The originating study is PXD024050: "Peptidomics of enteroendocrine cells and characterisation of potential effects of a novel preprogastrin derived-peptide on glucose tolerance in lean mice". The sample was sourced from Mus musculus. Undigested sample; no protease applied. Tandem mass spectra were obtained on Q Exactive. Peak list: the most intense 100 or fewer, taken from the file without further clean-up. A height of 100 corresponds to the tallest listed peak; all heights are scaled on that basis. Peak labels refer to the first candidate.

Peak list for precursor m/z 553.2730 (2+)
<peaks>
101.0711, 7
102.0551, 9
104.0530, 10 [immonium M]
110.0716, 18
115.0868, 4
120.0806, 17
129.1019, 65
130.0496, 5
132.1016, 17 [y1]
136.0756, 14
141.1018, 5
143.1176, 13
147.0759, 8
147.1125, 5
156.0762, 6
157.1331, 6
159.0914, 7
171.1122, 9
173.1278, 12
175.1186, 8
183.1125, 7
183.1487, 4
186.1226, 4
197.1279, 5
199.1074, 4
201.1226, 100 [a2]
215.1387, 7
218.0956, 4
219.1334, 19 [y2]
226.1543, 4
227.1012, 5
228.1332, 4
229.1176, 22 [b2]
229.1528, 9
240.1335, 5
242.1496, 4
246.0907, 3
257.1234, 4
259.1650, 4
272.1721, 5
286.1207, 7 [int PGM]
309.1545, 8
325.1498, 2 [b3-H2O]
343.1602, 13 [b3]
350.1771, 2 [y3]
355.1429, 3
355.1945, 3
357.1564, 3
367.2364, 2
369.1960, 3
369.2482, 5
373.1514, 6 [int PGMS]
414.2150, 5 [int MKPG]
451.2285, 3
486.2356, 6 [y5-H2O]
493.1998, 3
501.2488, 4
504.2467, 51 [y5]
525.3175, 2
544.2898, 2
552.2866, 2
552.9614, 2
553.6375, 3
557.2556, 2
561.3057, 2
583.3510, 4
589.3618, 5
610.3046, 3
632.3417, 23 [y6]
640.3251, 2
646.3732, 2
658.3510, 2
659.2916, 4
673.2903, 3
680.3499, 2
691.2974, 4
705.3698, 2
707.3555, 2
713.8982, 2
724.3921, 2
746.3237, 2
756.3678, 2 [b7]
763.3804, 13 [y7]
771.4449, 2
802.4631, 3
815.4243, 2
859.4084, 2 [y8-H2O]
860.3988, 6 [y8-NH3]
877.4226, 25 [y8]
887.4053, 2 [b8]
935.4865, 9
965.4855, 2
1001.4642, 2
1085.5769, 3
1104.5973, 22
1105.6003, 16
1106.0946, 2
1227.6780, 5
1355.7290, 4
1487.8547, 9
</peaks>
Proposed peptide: DLNMKPGMSL
Posterior probability: 99%
PTMs: none
Calculated mass: 1104.5308 Da
Precursor mass error: +0.6 ppm
Share of listed intensity explained: 41%
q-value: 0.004
Protein's organism: Mus musculus
Observed mass: 1104.531 Da
Order taken from the database: D1-L2, P6-G7